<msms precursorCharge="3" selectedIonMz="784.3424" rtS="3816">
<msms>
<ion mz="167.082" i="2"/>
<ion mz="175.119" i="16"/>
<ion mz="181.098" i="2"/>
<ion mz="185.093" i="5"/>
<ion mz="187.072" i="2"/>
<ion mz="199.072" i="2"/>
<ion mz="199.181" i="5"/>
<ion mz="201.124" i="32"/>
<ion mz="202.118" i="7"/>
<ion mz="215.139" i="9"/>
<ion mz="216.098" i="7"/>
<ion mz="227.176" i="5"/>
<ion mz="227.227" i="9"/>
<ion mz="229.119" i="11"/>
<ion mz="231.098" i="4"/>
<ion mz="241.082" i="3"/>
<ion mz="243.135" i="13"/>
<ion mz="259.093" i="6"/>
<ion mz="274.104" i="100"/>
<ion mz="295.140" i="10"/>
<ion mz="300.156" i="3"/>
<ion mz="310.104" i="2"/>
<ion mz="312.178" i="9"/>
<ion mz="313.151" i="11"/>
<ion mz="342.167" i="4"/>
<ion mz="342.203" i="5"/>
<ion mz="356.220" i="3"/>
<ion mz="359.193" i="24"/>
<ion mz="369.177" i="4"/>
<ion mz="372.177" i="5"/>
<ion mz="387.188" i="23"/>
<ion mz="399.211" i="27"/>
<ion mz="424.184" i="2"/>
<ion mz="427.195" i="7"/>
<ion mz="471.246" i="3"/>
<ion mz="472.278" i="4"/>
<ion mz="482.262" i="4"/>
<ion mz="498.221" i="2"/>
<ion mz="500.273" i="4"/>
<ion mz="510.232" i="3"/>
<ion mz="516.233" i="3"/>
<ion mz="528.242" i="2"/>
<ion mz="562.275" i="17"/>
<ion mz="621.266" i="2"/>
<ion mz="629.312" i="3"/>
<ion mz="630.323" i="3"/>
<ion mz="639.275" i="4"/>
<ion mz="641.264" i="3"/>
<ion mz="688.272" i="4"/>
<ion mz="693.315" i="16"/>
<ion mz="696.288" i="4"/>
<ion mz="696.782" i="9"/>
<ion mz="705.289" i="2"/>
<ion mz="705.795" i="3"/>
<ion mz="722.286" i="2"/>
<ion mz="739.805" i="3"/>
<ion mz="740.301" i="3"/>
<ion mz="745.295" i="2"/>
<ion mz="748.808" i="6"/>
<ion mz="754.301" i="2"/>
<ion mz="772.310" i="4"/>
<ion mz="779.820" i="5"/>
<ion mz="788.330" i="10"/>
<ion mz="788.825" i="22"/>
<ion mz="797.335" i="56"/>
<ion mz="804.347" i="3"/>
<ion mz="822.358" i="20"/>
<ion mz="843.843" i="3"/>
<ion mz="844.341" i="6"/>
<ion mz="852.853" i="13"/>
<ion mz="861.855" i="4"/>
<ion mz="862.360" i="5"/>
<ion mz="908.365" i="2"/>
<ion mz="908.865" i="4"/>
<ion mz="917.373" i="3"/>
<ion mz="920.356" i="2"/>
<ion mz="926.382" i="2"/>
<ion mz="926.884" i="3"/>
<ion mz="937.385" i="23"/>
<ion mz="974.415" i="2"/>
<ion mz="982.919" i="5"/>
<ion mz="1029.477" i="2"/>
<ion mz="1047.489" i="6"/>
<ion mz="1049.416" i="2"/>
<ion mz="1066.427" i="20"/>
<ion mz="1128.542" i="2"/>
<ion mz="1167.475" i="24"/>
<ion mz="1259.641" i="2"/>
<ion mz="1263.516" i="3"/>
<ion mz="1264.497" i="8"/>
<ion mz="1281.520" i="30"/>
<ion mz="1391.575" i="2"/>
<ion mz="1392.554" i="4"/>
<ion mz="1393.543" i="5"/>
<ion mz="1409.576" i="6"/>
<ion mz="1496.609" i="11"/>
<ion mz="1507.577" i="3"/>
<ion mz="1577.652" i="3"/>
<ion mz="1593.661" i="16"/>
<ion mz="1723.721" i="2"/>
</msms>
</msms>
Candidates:
#1 SADILEEPSQNTEDEMYSHR | near certain, 99%
Modifications: none | Calculated monoisotopic mass: 2350.0019 Da | Error: +1.5 ppm | Intensity explained: 87% | Order not fixed by the main ion series: S1-D3
Peak identities:
| m/z | ion |
|---|---|
| 167.082 | internal PS-H2O |
| 175.119 | y1 |
| 185.093 | internal PS |
| 187.072 | internal AD |
| 199.181 | internal IL-CO |
| 201.124 | internal DI-CO |
| 215.139 | internal LE-CO |
| 216.098 | internal SQ |
| 227.176 | internal IL |
| 229.119 | internal DI |
| 231.098 | internal TE |
| 241.082 | internal EE-H2O |
| 243.135 | internal LE |
| 259.093 | internal EE |
| 274.104 | b3 |
| 295.140 | internal PSQ-H2O |
| 300.156 | internal ADI |
| 312.178 | y2 |
| 313.151 | internal PSQ |
| 342.203 | internal DIL |
| 356.220 | internal ILE |
| 359.193 | a4 |
| 369.177 | b4-H2O |
| 372.177 | internal LEE |
| 387.188 | b4 |
| 399.211 | y3 |
| 427.195 | internal PSQN |
| 471.246 | internal DILE |
| 472.278 | a5 |
| 482.262 | b5-H2O |
| 500.273 | b5 |
| 528.242 | internal PSQNT |
| 562.275 | y4 |
| 629.312 | b6 |
| 641.264 | y10++ |
| 693.315 | y5 |
| 696.288 | y11-H2O++ |
| 696.782 | y11-NH3++ |
| 705.289 | y11++ |
| 705.795 | y11++ 13C |
| 739.805 | y12-H2O++ |
| 740.301 | y12-NH3++ |
| 748.808 | y12++ |
| 788.330 | y13-H2O++ |
| 788.825 | y13-NH3++ |
| 797.335 | y13++ |
| 804.347 | y6-H2O |
| 822.358 | y6 |
| 852.853 | y14-H2O++ |
| 861.855 | y14++ |
| 862.360 | y14++ 13C |
| 917.373 | y15-H2O++ |
| 920.356 | y7-NH3 |
| 926.382 | y15++ |
| 926.884 | y15++ 13C |
| 937.385 | y7 |
| 974.415 | y16-NH3++ |
| 982.919 | y16++ |
| 1066.427 | y8 |
| 1167.475 | y9 |
| 1263.516 | y10-H2O |
| 1264.497 | y10-NH3 |
| 1281.520 | y10 |
| 1391.575 | y11-H2O |
| 1392.554 | y11-NH3 |
| 1409.576 | y11 |
| 1496.609 | y12 |
| 1593.661 | y13 |

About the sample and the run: The biological source of the sample is Danio rerio. Protease used: trypsin. The fragmentation method was HCD.